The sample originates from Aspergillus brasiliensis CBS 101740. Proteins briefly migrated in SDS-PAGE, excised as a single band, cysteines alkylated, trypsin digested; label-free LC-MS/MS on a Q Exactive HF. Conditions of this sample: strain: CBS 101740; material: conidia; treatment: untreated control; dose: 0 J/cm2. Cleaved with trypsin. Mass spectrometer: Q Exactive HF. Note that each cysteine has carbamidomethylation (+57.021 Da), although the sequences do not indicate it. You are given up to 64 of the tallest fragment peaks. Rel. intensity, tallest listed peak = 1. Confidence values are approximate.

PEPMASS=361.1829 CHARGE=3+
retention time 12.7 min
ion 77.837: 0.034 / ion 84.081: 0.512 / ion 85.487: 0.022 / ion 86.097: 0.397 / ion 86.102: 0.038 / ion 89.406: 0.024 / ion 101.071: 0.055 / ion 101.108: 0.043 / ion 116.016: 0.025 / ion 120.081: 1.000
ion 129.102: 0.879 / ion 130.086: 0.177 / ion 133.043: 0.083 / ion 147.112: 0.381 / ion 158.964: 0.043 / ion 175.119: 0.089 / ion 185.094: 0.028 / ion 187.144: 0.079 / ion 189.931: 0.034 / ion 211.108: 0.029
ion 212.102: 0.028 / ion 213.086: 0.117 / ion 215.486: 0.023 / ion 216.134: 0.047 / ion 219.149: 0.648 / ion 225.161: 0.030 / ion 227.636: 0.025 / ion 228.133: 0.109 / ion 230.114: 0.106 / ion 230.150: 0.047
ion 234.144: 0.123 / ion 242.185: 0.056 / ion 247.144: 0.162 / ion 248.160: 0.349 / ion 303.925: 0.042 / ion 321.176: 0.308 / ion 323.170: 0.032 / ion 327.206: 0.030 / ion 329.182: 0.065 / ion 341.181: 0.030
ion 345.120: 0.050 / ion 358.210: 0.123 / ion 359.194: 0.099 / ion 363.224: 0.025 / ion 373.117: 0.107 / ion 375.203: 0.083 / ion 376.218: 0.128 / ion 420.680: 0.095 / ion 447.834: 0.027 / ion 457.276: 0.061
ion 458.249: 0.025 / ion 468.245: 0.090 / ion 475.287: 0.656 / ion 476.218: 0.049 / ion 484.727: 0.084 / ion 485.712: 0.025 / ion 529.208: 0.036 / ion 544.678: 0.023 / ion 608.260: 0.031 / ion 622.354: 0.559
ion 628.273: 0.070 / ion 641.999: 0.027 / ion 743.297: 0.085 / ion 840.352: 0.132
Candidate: LKPDCFSSK (99%)
Modifications: only the fixed ones; Monoisotopic mass: 1080.5274 Da; Precursor mass error: -0.5 ppm; Bonds covered: 8 of 8; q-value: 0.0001; Protein: linoleate 8R-lipoxygenase (ASPBRDRAFT_127895, A0A1L9UH05); Location: 245-253; Organism: Aspergillus brasiliensis; Order not shown by the fragments: none
Fragment assignments: 84.081 (immonium K-NH3), 86.097 (immonium L/I), 101.108 (immonium K), 120.081 (immonium F), 129.102 (y1-H2O), 130.086 (y1-NH3), 133.043 (immonium C(cam)), 147.112 (y1), 216.134 (y2-H2O), 225.161 (b2-NH3), 227.636 (b4++), 234.144 (y2), 242.185 (b2), 321.176 (y3), 341.181 (int(KPD)), 373.117 (int(PDC)), 420.680 (y7++), 468.245 (y4), 476.218 (y8-NH3++), 484.727 (y8++), 628.273 (y5), 743.297 (y6), 840.352 (y7)